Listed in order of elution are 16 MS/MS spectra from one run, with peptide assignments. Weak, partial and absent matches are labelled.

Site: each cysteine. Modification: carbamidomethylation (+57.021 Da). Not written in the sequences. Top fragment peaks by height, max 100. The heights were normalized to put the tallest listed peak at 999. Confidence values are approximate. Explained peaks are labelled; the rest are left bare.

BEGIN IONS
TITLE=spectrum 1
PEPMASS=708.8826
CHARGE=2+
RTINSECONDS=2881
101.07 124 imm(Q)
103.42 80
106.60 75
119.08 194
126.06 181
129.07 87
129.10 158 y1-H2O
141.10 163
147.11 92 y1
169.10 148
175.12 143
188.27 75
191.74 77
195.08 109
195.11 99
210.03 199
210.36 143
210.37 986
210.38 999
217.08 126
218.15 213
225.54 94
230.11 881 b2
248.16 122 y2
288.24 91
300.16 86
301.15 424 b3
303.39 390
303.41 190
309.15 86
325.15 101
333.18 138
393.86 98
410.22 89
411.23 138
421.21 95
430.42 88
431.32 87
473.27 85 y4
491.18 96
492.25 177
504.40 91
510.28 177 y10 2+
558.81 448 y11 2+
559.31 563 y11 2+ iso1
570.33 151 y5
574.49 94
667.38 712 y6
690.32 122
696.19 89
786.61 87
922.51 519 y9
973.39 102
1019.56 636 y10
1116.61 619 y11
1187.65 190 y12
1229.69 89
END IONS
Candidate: TQAPPPGTPPPQTK
Posterior probability: 99%

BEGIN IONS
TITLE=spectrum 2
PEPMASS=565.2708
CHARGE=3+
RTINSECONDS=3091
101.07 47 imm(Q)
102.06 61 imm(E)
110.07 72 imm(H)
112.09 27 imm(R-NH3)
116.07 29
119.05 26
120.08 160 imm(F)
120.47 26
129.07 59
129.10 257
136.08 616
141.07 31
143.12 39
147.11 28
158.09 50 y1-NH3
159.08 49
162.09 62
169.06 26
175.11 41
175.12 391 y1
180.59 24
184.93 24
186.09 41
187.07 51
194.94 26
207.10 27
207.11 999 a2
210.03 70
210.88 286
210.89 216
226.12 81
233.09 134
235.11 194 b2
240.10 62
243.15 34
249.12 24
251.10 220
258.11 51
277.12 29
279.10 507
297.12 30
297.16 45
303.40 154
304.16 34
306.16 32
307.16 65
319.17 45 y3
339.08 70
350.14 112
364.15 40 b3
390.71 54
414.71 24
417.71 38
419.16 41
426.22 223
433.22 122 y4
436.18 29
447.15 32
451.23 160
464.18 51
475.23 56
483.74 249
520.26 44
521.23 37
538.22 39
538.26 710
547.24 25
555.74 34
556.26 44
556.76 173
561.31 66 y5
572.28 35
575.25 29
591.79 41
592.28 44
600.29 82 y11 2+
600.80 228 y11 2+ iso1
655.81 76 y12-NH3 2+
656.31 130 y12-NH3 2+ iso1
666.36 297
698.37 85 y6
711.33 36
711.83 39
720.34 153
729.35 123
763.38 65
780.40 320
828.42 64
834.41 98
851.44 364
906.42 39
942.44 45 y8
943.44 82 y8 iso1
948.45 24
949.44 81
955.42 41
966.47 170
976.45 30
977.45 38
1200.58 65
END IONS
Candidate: SFEQGSLDEHKNGSR as its M+3 isotope
Posterior probability: 95%

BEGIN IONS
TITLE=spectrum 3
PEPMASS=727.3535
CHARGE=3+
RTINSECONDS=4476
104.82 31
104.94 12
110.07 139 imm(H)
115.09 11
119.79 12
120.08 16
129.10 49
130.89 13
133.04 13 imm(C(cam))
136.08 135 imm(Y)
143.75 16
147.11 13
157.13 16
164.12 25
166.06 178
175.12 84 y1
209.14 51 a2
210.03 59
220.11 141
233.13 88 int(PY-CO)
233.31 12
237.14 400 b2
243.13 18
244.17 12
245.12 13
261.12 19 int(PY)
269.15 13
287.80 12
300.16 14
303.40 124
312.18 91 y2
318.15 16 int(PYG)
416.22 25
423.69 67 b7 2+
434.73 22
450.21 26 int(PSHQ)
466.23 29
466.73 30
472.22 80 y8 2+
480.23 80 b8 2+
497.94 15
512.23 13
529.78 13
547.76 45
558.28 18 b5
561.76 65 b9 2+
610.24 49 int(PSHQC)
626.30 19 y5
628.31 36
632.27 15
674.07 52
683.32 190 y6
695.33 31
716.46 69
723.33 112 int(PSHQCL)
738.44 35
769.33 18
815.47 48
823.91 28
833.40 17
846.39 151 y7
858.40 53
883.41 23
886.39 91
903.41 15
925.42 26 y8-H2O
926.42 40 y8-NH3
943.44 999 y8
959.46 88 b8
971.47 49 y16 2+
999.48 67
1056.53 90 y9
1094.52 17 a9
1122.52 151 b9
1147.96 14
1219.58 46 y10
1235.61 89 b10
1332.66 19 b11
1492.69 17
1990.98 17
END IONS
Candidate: VHPSHQCLYIPYGGQEHR as its M+2 isotope
Posterior probability: 99%

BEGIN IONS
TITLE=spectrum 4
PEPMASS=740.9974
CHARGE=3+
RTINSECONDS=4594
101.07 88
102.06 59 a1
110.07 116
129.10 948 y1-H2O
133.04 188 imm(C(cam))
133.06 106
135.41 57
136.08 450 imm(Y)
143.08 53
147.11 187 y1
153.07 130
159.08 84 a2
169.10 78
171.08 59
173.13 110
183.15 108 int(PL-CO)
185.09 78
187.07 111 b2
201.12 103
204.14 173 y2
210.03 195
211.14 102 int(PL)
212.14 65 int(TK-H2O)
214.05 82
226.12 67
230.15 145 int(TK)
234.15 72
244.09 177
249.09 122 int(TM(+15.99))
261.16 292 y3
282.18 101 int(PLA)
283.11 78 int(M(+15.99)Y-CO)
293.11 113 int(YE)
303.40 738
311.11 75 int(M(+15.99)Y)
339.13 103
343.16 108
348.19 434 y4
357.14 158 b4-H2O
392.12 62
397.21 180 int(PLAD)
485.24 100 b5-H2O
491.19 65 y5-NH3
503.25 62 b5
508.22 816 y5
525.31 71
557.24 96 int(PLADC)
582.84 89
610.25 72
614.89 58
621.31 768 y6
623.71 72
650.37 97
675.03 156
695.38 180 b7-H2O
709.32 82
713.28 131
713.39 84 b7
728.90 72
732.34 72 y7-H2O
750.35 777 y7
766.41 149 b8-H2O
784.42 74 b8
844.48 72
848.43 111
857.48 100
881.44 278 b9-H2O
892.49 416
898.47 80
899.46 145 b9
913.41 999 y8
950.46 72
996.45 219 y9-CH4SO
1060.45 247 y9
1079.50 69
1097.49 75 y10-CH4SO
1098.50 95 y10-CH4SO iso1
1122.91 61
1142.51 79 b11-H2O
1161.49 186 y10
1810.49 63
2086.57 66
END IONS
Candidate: EGSTKPLADCTM(+15.99)YEICSGGK as its M+1 isotope
Posterior probability: 99%

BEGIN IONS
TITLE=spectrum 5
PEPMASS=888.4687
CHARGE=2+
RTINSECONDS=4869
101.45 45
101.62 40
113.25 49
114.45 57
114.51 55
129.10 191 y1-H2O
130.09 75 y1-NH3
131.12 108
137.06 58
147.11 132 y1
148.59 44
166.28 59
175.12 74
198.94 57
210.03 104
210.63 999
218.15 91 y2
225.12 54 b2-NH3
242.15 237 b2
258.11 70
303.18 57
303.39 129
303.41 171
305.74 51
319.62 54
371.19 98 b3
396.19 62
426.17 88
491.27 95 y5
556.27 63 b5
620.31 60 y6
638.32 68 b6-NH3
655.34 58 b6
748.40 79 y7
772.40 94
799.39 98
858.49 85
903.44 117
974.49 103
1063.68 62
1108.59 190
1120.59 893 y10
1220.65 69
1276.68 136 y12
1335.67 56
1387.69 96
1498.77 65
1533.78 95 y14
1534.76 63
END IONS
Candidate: LQEQGVPFQKEAAMAK as its M+1 isotope
Posterior probability: 99%

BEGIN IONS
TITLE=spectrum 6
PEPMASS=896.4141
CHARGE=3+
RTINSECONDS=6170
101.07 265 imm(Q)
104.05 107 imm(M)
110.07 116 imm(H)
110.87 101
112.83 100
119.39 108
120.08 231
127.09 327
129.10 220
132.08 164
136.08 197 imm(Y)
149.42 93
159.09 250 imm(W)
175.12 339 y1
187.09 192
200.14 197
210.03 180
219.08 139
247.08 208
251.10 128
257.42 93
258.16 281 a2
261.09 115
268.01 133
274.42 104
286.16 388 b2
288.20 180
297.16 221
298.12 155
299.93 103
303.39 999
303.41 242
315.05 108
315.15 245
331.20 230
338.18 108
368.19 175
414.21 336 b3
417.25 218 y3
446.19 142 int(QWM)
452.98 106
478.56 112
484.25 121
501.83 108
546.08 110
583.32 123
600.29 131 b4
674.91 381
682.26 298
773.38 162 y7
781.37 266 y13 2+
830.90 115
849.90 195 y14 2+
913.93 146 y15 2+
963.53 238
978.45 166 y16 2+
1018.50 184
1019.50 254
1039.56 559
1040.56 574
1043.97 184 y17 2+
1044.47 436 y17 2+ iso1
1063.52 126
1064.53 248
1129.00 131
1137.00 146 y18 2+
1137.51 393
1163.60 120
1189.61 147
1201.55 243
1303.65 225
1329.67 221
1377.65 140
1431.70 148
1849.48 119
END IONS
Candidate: VWQWMEQHPDYQREPGSDLER as its M+1 isotope
Posterior probability: 99%

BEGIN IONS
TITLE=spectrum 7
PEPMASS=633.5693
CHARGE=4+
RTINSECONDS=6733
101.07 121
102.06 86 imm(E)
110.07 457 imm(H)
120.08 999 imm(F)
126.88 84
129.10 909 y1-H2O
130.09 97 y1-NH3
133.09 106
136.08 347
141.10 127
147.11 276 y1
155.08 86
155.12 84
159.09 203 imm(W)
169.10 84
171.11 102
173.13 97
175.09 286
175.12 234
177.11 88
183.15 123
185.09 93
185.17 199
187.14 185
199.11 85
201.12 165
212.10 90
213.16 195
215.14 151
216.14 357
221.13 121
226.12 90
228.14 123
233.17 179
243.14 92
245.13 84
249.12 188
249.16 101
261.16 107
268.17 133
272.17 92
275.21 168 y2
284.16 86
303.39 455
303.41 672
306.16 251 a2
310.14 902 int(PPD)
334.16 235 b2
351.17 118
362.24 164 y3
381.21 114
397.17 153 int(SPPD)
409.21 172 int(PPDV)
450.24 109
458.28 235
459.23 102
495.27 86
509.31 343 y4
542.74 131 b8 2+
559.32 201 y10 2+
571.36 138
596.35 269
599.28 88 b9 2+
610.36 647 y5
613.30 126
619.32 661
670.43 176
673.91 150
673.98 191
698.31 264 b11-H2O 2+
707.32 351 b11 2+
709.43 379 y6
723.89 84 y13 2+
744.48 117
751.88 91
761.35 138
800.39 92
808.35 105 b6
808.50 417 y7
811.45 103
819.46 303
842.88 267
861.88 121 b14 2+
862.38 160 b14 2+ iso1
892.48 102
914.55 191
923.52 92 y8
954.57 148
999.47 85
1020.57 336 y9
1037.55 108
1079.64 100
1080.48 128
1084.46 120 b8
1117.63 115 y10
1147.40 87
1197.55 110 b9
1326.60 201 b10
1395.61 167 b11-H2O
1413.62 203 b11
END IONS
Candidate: FWAHEHFELESPPDVVTFSKK as its M+1 isotope
Posterior probability: 99%

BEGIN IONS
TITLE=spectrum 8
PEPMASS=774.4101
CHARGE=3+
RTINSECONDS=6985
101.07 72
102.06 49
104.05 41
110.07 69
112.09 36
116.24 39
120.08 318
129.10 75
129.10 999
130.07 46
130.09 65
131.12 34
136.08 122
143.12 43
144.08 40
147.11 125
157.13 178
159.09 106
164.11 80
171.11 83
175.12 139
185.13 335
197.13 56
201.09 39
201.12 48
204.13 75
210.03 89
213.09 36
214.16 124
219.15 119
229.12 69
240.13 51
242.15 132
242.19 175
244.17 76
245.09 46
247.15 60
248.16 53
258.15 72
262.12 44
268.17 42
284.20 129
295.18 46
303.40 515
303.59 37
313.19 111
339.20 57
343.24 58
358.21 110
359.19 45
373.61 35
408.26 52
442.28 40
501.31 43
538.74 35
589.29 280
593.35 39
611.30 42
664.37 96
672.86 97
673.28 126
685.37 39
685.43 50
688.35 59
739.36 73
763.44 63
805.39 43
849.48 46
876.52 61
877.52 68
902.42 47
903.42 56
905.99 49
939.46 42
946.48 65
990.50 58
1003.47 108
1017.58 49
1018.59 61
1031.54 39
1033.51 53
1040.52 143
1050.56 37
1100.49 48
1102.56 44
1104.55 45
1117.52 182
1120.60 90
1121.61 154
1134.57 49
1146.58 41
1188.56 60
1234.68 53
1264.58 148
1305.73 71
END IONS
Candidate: no reliable match

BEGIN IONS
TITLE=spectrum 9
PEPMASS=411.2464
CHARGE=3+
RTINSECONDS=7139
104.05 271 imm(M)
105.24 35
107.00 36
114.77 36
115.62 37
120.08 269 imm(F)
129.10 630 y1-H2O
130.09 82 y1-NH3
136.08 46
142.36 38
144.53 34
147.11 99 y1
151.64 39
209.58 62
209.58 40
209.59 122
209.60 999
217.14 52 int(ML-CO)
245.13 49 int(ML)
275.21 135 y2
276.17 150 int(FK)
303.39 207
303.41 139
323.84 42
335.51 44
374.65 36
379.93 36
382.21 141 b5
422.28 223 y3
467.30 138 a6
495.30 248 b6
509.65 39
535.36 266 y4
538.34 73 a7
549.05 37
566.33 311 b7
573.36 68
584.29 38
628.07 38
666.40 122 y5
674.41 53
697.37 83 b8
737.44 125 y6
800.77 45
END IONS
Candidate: ALT(-18.01)GGIAMLFKK
Posterior probability: 80%

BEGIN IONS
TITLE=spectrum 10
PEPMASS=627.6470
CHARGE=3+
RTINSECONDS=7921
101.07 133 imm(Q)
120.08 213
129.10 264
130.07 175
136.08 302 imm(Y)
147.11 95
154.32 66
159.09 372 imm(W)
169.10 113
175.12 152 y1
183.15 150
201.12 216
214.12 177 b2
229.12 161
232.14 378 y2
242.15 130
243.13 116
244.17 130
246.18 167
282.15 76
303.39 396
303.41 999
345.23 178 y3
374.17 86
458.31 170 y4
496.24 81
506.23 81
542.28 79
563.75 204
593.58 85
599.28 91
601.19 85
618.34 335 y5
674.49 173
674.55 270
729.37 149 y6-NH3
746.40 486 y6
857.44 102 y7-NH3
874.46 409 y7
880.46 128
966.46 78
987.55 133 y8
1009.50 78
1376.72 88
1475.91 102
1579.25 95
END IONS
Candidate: VNAN(+0.98)GYSWLQQCLIGR as its M+1 isotope
Posterior probability: 90%

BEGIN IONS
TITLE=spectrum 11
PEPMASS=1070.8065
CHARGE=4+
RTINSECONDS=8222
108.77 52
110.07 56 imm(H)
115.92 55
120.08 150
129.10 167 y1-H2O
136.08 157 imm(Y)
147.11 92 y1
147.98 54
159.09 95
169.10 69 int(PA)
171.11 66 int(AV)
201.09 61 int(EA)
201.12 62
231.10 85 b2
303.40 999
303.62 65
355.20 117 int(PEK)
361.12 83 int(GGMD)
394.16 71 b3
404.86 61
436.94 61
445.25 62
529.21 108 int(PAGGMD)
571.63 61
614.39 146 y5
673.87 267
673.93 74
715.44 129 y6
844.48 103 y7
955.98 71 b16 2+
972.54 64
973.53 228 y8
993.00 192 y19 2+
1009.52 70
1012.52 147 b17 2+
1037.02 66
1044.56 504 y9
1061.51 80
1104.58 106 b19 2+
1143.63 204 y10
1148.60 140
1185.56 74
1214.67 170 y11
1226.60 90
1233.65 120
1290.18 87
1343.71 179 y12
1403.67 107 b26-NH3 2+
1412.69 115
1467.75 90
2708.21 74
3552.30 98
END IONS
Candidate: ETYLCILLDREHNGPVLIASPAGGMDIEAVAEETPEKIK as its M+1 isotope
Posterior probability: 90%

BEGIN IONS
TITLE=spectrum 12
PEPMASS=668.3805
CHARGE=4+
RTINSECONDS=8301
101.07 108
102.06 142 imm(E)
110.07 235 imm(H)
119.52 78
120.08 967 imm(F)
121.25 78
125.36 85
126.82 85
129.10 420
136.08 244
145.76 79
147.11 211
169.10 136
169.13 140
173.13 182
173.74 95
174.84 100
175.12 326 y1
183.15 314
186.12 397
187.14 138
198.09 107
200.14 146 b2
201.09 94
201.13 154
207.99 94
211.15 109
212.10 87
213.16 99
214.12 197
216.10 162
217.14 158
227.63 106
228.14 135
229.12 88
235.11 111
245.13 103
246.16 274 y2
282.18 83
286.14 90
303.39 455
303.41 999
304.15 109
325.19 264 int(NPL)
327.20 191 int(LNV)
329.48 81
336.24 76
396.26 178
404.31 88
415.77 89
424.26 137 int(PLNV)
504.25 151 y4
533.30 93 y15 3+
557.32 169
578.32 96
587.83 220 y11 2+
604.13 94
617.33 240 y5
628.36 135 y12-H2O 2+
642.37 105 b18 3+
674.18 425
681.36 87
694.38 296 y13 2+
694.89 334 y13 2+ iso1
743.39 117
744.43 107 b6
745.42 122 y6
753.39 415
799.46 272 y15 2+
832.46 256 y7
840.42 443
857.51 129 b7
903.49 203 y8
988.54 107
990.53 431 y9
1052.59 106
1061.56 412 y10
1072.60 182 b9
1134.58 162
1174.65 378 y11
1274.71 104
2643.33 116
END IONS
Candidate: AKHFFLLTNPLNVLASASKLEEAR as its M+1 isotope
Posterior probability: 98%

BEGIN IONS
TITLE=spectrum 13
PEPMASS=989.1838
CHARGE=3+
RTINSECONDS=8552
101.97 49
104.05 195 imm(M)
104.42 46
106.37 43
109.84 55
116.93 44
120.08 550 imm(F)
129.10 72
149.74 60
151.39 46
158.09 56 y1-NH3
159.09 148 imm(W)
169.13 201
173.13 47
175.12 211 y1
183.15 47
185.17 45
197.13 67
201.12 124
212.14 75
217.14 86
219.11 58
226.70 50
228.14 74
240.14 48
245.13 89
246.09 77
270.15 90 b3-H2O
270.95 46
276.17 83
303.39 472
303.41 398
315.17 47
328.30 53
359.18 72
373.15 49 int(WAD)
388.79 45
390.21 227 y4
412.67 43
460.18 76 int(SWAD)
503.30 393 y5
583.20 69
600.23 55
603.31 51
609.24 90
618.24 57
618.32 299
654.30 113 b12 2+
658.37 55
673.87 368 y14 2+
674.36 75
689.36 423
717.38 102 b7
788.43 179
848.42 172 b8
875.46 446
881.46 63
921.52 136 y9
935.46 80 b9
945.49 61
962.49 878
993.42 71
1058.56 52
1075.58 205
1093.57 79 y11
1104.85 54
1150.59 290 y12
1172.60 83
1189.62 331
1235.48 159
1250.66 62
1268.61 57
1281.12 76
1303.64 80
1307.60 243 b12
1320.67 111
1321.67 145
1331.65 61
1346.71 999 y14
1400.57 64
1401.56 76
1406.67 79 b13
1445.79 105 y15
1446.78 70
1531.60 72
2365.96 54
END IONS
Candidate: SSLSKDVMSWADVIVPVGGDGTFLLSAGR as its M+1 isotope
Posterior probability: 98%

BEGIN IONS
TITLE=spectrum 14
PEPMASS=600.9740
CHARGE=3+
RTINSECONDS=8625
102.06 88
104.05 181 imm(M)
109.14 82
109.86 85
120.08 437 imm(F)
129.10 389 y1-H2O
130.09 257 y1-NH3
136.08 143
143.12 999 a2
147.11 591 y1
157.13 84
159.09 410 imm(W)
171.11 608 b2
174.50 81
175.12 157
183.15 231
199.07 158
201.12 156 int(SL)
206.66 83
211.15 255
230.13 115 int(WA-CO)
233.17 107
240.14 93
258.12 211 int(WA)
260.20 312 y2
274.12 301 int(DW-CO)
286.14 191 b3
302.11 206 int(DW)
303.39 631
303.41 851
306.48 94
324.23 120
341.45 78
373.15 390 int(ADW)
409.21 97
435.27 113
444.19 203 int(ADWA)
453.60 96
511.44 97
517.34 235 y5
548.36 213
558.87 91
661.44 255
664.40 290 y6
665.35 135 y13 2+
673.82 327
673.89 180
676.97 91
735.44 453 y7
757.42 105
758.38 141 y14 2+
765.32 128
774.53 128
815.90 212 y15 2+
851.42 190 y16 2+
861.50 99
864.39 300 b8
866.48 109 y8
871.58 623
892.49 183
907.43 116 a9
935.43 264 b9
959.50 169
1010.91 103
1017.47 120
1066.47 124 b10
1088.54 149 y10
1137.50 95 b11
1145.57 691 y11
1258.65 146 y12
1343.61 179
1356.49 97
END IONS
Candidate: VADWALGEAMAFGSLLK, carrying a sodium ion in place of a proton (+21.982 Da) at an undetermined site
Posterior probability: 90%

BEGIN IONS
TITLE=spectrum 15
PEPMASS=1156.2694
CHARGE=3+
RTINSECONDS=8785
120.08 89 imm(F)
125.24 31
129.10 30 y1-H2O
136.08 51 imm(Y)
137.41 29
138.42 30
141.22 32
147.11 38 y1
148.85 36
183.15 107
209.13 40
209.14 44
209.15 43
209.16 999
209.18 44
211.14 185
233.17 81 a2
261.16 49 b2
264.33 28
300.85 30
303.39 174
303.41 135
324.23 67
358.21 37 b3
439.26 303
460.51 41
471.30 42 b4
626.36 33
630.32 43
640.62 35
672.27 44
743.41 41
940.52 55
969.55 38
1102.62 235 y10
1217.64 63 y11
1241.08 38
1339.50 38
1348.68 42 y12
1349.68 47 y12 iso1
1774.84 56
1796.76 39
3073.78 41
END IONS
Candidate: LFPLLDPSAFVGALYSPGDGVMDPAMLCAALKK as its M+2 isotope
Posterior probability: 60%

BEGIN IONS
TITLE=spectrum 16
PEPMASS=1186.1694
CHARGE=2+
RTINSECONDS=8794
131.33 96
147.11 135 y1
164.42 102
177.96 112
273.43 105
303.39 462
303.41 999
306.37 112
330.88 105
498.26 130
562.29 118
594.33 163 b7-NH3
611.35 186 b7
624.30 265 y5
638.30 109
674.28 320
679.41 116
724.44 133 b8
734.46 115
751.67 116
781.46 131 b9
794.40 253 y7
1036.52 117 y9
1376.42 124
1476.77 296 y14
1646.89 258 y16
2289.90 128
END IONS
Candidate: IGIAGQALGIGQAALELAVDYAQK as its M+1 isotope
Posterior probability: 90%

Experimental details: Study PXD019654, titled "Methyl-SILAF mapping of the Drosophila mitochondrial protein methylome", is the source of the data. The specimen is from Drosophila melanogaster. The digest was prepared with trypsin. Spectra were acquired by HCD fragmentation.